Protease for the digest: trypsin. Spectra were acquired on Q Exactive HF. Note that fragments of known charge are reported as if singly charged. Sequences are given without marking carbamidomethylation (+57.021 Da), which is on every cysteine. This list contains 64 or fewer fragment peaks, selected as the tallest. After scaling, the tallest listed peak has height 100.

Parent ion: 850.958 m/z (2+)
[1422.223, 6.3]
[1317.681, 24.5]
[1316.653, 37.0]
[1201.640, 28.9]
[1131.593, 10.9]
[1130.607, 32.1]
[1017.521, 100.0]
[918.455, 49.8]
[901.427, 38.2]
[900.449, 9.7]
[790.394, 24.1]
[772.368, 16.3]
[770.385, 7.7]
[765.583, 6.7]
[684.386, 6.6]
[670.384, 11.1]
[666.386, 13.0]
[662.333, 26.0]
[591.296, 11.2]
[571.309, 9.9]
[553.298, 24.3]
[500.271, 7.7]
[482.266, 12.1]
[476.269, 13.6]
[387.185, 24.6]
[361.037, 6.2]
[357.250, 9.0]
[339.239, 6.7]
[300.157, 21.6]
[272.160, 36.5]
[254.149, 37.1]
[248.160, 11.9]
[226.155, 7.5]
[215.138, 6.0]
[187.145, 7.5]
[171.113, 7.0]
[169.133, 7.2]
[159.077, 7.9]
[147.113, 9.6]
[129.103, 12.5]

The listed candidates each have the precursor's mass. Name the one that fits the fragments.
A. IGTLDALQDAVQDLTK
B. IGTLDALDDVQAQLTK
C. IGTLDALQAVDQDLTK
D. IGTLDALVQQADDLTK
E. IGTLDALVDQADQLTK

D
How many b and y ions does each candidate match? 12 for A, 11 for B, 12 for C, 16 for D and 12 for E.

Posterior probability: 0.99
Annotated peaks: {"y1-H2O": 129.10, "y1": 147.11, "internal GT": 159.08, "b2": 171.11, "internal TL-CO": 187.15, "internal TL": 215.14, "y2": 248.16, "b3-H2O": 254.15, "b3": 272.16, "internal LDA": 300.16, "internal GTLD": 387.19, "y4": 476.27, "b5-H2O": 482.27, "b5": 500.27, "b6-H2O": 553.30, "b6": 571.31, "y5": 591.30, "y6": 662.33, "b7-H2O": 666.39, "b7": 684.39, "y7": 790.39, "y8-H2O": 900.45, "y8-NH3": 901.43, "y8": 918.46, "y9": 1017.52, "y10": 1130.61, "y11": 1201.64, "y12": 1316.65}